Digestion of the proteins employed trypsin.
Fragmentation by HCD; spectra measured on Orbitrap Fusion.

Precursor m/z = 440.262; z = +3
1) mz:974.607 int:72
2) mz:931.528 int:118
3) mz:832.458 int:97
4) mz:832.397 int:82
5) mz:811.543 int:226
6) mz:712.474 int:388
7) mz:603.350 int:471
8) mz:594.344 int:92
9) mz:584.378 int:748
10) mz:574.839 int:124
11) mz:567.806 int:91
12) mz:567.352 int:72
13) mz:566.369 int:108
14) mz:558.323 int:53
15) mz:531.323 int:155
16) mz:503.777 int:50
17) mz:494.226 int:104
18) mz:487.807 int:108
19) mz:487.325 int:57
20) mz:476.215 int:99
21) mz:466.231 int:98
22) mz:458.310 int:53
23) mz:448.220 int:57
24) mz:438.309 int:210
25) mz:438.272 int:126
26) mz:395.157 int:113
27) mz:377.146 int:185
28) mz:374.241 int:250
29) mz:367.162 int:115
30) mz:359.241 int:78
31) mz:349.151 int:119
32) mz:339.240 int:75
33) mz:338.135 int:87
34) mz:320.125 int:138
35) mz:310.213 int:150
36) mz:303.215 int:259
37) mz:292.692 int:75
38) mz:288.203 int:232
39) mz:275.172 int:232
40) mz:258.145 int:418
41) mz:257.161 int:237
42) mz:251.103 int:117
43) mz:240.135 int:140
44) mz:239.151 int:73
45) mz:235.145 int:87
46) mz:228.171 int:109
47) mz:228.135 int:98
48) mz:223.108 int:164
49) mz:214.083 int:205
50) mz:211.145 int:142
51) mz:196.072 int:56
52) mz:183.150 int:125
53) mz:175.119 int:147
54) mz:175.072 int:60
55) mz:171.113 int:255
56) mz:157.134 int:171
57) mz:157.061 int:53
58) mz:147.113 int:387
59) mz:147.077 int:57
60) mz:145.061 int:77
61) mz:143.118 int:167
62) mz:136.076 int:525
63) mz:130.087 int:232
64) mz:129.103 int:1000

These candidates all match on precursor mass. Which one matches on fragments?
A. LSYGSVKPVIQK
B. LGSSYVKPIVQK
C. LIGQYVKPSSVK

LGSSYVKPIVQK, labeled B.

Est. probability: 99%
Peak annotations: 129.10 = y1-H2O, 130.09 = y1-NH3, 136.08 = imm(Y), 143.12 = a2, 145.06 = internal GS, 147.08 = internal SS-CO, 147.11 = y1, 157.06 = internal SS-H2O, 171.11 = b2, 175.07 = internal SS, 183.15 = internal PI-CO, 211.15 = internal PI, 223.11 = internal SY-CO, 228.14 = internal VQ, 228.17 = internal VK, 240.14 = b3-H2O, 251.10 = internal SY, 257.16 = y2-H2O, 258.15 = b3, 275.17 = y2, 292.69 = y5++, 310.21 = internal PIV, 320.13 = internal SSY-H2O, 338.14 = internal SSY, 339.24 = internal KPI, 374.24 = y3, 395.16 = internal GSSY, 438.27 = internal PIVQ, 438.31 = internal VKPI, 487.33 = y4, 487.81 = y8++, 531.32 = y9++, 567.35 = y5-NH3, 574.84 = y10++, 584.38 = y5, 594.34 = y11-H2O++, 603.35 = y11++, 712.47 = y6, 811.54 = y7, 832.46 = b8, 974.61 = y8